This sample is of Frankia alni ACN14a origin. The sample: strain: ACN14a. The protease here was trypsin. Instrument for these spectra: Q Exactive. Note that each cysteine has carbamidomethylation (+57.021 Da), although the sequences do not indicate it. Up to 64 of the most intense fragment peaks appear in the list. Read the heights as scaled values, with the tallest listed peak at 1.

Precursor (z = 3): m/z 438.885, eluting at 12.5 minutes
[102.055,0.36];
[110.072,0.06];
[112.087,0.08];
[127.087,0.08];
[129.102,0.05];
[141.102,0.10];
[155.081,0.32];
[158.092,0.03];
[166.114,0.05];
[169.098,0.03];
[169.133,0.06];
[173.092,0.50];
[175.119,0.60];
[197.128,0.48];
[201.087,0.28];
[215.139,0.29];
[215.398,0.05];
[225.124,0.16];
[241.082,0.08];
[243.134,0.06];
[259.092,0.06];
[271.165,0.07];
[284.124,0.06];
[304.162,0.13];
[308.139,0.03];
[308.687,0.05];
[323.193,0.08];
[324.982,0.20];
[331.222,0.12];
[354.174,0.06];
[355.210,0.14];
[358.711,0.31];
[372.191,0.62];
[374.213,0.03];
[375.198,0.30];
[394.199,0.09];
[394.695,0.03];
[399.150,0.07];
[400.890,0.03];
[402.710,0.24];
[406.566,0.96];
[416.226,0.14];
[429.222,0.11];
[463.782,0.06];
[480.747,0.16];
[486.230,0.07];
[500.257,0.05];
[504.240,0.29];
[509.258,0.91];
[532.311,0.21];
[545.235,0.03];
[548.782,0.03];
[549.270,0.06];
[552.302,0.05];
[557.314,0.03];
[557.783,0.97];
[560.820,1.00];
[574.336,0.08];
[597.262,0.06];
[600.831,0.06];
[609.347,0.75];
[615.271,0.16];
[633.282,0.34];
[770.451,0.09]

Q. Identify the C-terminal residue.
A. Arginine [R].

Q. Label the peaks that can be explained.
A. 175.119 y1 | 331.222 y2 | 166.114 y2(2+) | 574.336 y5 | 323.193 y6(2+) | 358.711 y7(2+) | 416.226 y8(2+) | 480.747 y9(2+) | 509.258 y10(2+) | 557.783 y11(2+) | 372.191 y11(3+) | 201.087 b2 | 158.092 y1-NH3 | 557.314 y5-NH3 | 500.257 y10-H2O(2+) | 548.782 y11-H2O(2+) | 549.270 y11-NH3(2+) | 173.092 a2 | 284.124 int(EPG) | 399.150 int(PGED) | 102.055 imm(E) | 112.087 imm(R-NH3)

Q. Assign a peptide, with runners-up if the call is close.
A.
- AEPGEDAATAARR (very strong, 99%)